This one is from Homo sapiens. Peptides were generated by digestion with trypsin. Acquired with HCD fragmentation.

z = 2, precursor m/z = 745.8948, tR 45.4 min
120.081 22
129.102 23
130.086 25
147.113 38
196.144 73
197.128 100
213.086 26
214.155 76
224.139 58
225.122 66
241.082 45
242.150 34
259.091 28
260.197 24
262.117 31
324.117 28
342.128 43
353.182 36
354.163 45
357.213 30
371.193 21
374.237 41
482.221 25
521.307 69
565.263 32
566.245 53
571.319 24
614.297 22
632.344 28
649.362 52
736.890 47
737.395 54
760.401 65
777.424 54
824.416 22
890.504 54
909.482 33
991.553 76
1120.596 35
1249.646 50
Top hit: QLEQ[+0.9840]TLQQFNIK
Certainty: almost certain
Modified residues: deamidation on Q4 | Chemical formula: C66H107N17O22 | Precursor mass error: -1.8 ppm | Explained intensity: 75% | Cleavages seen: 10 of 11 | Protein's organism: Homo sapiens
Annotated peaks: y1 = 147.113; y2 = 260.197; y3 = 374.237; y4 = 521.307; y5 = 649.362; y6 = 777.424; y7 = 890.504; y8 = 991.553; y9 = 1120.596; y10 = 1249.646; b2 = 242.150; b3 = 371.193; y1-H2O = 129.102; y1-NH3 = 130.086; y3-NH3 = 357.213; y5-NH3 = 632.344; y6-NH3 = 760.401; b2-H2O = 224.139; b2-NH3 = 225.122; b3-H2O = 353.182; b3-NH3 = 354.163; b4-H2O = 482.221; b7-H2O = 824.416; a2 = 214.155; precursor-H2O²⁺ = 736.890; internal-EQ[+0.9840]-H2O = 241.082; internal-EQ[+0.9840] = 259.091; internal-FN = 262.117; F immonium = 120.081; precursor-H2O²⁺ isotope = 737.395